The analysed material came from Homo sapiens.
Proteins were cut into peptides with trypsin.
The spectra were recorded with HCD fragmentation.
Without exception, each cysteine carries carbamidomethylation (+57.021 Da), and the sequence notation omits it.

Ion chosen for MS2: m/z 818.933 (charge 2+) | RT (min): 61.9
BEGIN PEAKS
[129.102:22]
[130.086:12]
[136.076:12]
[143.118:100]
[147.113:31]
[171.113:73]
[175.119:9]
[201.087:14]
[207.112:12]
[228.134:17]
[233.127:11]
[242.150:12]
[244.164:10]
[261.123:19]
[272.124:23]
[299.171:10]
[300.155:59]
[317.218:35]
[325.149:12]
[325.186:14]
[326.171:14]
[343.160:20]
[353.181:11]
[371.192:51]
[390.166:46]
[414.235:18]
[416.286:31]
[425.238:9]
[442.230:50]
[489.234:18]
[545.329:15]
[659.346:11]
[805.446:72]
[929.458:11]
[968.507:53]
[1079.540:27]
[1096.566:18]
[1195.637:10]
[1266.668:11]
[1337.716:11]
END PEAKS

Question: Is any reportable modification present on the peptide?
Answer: Yes. Modification entry: deamidation on Q3.

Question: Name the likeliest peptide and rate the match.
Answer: AVQ(+0.98)AAVQYPYEVGIK
Probability correct: 0.99

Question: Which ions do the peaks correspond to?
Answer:
ion	m/z
a2	143.118
b2	171.113
y7	805.446
b3	300.155
y8	968.507
b4	371.192
b5	442.230
PYE internal	390.166
y3	317.218
y4	416.286
y1	147.113
y9-NH3	1079.540
Q(+0.98)AA internal	272.124
y1-H2O	129.102
YP internal	261.123
y9	1096.566
a5	414.235
PYEV internal	489.234
VQ internal	228.134
y5	545.329
Q(+0.98)A internal	201.087
AAV internal	242.150
y1-NH3	130.086
imm. Y	136.076
y11	1266.668
b4-H2O	353.181
y12	1337.716
YP-CO internal	233.127
y10	1195.637
AVQ internal	299.171

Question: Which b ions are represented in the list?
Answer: b2, b3, b4 and b5.